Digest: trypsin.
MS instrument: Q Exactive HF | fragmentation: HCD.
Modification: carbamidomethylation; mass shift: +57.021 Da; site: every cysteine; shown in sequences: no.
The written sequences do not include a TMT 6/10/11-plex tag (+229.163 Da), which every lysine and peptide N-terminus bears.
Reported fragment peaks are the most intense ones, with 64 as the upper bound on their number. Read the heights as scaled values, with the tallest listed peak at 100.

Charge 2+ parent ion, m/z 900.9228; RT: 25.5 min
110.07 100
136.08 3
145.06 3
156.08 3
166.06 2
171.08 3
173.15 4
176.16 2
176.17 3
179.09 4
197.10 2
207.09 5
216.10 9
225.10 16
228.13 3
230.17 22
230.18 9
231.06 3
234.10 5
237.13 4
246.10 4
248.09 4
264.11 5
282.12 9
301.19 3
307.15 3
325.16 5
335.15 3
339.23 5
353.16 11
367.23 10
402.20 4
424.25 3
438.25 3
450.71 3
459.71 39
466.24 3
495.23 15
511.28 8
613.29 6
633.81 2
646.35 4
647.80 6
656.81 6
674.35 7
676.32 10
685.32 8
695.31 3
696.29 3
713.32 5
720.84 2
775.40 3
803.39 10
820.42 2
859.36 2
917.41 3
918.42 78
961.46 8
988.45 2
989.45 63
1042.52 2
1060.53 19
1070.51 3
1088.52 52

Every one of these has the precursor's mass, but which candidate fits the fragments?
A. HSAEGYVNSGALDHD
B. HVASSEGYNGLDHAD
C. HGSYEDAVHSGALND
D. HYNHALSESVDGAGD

Answer C: HGSYEDAVHSGALND. Matched b and y ions by option: 1 for A, 2 for B, 15 for C and 1 for D.

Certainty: 99%
Annotation:
m/z 110.07: H immonium
m/z 918.42: b6
m/z 989.45: b7
m/z 1088.52: b8
m/z 230.17: whole tag
m/z 1060.53: a8
m/z 225.10: int. HS
m/z 495.23: b7²⁺
m/z 353.16: int. HSGA
m/z 367.23: b1
m/z 676.32: b11-H2O²⁺
m/z 803.39: b5
m/z 216.10: int. SGA
m/z 282.12: int. HSG
m/z 511.28: b3
m/z 685.32: b11²⁺
m/z 961.46: a7
m/z 674.35: b4
m/z 656.81: b10²⁺
m/z 613.29: b9²⁺
m/z 647.80: b10-H2O²⁺
m/z 339.23: a1
m/z 264.11: int. HSG-H2O
m/z 207.09: int. HS-H2O
m/z 713.32: y7
m/z 646.35: a4
m/z 248.09: y2
m/z 237.13: int. VH
m/z 424.25: b2
m/z 136.08: Y immonium
m/z 1070.51: b8-H2O
m/z 228.13: int. LN
m/z 695.31: y7-H2O
m/z 775.40: a5
m/z 231.06: y2-NH3
m/z 145.06: int. GS
m/z 696.29: y7-NH3
m/z 197.10: int. HS-CO
m/z 720.84: b12²⁺